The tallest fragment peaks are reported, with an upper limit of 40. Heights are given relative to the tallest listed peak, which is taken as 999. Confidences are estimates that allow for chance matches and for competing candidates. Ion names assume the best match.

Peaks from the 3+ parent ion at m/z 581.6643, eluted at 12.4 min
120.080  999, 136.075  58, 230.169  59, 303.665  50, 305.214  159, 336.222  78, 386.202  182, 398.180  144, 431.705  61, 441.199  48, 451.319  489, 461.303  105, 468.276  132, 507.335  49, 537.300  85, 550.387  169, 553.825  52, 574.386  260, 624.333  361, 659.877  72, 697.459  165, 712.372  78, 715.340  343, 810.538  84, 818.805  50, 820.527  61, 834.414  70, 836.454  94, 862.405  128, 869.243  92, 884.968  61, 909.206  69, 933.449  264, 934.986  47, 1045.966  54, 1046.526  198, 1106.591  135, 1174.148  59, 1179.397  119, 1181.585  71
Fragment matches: 120.080 is imm F, 451.319 is y1, 715.340 is b3, 933.449 is b5, 1046.526 is b6, 550.387 is y2, 697.459 is y3, 305.214 is intact tag, 468.276 is b1, 862.405 is b4, 537.300 is b2-H2O, 810.538 is y4, 834.414 is a4, 136.075 is imm Y
Interpretation: [TMTpro]-YSC[Carbamidomethyl]FALFVK[TMTpro]
Estimated confidence: confident
Could also be: nothing close
Calculated monoisotopic mass: 1741.9722 Da
Mass error: -0.7 ppm
Matched intensity: 57%
Protein match: DNA-dependent protein kinase catalytic subunit (PRKDC, P78527)
Residues: 701-709
Observed mass: 1741.971 Da
Order taken from the database: S2-C3

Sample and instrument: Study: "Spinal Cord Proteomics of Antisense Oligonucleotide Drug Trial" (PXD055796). Material from Homo sapiens was analysed. The sample: run type: fraction series; material: spinal cord tissue; extract: high-pH reversed-phase peptide fraction; fraction: 43. Proteins were digested with trypsin. Instrument used: Orbitrap Astral. Fragmentation used: HCD.